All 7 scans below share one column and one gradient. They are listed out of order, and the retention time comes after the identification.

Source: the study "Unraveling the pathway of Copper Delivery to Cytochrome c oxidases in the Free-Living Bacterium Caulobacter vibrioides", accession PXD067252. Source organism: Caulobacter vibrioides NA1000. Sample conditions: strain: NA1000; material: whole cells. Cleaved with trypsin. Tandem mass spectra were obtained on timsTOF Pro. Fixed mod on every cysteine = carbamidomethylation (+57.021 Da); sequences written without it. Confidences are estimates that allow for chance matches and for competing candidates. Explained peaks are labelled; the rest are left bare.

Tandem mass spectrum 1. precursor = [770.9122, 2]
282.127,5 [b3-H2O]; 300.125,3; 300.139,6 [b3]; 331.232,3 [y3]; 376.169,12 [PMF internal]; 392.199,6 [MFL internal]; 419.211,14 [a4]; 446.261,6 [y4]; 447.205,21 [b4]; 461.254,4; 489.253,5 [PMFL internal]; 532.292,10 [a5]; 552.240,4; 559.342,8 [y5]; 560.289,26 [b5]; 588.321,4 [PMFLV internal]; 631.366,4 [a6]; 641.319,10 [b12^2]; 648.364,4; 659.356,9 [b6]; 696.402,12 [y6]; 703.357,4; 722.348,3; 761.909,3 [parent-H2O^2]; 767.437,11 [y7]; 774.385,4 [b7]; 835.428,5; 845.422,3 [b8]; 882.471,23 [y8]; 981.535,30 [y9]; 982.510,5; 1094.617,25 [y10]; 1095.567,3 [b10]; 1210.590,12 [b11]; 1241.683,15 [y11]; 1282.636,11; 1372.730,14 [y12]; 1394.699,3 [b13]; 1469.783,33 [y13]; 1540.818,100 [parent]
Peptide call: APMFLVDAHIDAIK
Estimated confidence: very strong, 99%
Recorded at 39.6 min

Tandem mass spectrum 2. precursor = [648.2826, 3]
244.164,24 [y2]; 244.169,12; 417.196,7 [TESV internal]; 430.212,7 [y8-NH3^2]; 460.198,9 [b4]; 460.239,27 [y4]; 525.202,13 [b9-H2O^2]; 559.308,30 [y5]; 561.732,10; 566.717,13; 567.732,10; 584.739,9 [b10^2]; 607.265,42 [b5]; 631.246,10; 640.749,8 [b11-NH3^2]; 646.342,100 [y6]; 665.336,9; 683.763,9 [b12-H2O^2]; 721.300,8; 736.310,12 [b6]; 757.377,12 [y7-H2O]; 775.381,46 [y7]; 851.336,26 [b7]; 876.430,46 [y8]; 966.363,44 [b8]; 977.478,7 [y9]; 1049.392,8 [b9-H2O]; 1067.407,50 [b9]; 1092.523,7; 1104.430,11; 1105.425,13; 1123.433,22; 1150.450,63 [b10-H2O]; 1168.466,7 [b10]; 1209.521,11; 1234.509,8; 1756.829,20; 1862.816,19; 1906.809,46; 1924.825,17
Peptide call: MRDGFEDDTTESVSEPK
Estimated confidence: very strong, 99%
Recorded at 24.3 min

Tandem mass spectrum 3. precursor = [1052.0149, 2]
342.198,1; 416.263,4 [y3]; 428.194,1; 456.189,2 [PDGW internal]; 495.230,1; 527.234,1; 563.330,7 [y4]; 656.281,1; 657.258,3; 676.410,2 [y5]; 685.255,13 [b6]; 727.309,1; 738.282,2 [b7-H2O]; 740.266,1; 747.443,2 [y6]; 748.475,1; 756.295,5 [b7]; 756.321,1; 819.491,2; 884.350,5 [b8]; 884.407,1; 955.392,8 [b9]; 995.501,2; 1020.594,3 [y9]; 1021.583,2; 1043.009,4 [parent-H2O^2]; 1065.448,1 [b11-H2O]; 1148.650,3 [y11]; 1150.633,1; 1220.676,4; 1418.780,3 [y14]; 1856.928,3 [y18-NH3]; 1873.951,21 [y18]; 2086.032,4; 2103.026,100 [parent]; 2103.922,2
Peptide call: NDPDGWAQAGATTAALFLQR
Estimated confidence: very strong, 99%
Recorded at 44.9 min

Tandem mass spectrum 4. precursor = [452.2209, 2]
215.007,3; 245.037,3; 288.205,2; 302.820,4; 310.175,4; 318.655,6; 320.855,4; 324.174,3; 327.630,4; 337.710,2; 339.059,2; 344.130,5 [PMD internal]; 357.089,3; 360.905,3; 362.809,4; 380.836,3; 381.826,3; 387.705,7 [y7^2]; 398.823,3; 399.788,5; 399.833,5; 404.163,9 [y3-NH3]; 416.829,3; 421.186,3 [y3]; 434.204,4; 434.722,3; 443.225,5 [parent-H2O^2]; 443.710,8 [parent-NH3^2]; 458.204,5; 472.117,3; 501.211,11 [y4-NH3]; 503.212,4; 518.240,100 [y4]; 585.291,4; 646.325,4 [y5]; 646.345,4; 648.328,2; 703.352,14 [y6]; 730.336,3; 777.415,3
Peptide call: EAGKPMDR
Estimated confidence: very strong, 99%
Recorded at 8.8 min

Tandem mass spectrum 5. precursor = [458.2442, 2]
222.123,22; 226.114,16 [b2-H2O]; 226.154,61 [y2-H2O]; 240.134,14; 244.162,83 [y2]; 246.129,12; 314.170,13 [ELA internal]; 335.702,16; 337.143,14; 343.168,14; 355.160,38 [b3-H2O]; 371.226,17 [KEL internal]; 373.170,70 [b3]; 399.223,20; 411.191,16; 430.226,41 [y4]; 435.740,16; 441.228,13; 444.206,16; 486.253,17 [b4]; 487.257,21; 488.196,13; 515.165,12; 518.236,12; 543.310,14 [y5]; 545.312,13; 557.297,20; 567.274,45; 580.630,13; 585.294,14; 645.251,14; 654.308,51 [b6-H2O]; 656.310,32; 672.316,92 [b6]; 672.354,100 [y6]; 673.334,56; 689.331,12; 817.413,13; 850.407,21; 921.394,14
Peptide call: DKELADPK
Estimated confidence: very strong, 99%
Recorded at 13.0 min

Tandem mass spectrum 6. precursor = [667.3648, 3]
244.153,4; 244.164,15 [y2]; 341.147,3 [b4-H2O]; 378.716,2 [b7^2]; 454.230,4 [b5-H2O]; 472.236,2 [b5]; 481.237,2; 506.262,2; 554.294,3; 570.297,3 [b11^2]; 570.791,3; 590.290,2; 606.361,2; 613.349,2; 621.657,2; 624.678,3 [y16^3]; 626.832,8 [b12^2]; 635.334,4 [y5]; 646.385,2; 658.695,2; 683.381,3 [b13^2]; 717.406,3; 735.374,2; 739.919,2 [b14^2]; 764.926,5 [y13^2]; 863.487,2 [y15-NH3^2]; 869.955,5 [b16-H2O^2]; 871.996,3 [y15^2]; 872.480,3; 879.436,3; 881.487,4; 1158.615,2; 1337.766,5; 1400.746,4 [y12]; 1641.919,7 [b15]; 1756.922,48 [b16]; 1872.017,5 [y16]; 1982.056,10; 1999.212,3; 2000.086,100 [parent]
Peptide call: GAETLKRPNGDLLIYDPK
Estimated confidence: very strong, 99%
Recorded at 32.6 min

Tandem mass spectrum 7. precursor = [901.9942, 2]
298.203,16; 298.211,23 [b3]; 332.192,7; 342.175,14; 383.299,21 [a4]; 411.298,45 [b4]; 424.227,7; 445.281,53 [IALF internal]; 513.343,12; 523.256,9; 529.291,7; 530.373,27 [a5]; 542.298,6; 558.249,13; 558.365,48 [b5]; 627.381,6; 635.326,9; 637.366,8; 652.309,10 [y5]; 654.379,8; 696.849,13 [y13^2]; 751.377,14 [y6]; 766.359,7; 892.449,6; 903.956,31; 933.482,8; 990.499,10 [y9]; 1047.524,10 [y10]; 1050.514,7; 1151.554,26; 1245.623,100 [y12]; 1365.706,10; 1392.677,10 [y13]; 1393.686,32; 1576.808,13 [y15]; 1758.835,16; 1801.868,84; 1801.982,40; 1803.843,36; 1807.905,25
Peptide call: LIALFPTGPAAVAEYNR
Estimated confidence: very strong, 99%
Recorded at 43.5 min